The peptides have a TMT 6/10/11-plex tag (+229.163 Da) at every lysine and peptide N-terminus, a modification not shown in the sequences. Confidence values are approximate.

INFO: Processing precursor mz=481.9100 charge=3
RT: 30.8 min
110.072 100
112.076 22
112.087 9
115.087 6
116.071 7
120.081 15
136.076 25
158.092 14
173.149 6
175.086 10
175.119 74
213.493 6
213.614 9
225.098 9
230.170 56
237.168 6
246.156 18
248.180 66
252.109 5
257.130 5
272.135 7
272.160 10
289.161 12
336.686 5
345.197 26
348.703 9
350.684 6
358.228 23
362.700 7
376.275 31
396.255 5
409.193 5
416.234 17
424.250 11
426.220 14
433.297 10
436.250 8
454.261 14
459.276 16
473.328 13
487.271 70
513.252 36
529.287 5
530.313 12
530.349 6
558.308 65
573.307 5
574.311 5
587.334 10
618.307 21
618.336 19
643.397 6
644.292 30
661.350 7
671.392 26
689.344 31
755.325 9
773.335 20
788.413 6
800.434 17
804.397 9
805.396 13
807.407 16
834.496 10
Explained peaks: 110.072 is imm(H) | 112.087 is imm(R-NH3) | 158.092 is y1-NH3 | 175.119 is y1 | 213.614 is y3++ | 225.098 is SH internal | 230.170 is cleaved tag | 252.109 is HN internal | 257.130 is y4++ | 272.135 is y2-NH3 | 289.161 is y2 | 358.228 is b1 | 409.193 is y3-NH3 | 426.220 is y3 | 459.276 is a2 | 487.271 is b2 | 513.252 is y4 | 530.313 is a3 | 558.308 is b3 | 643.397 is a4 | 644.292 is y5 | 671.392 is b4 | 755.325 is y6-H2O | 773.335 is y6 | 800.434 is b5
Best hit: QEALEMSHNR, 99%
Formula: C56[13C]4H99N18[15N]O20S; Calculated mass: 1442.7139 Da; Precursor mass error: -4.0 ppm; Matched intensity: 55%; Order taken from the database: none

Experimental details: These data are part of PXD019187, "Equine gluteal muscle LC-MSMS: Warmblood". Sample organism: Equus caballus. The sample: strain: Warmblood; material: gluteus medius muscle; mixed groups: myofibrillar myopathy and control horses in one TMT10 set; extract: RIPA buffer protein extract, tryptic peptides. enzyme=trypsin. MS used: Q Exactive HF.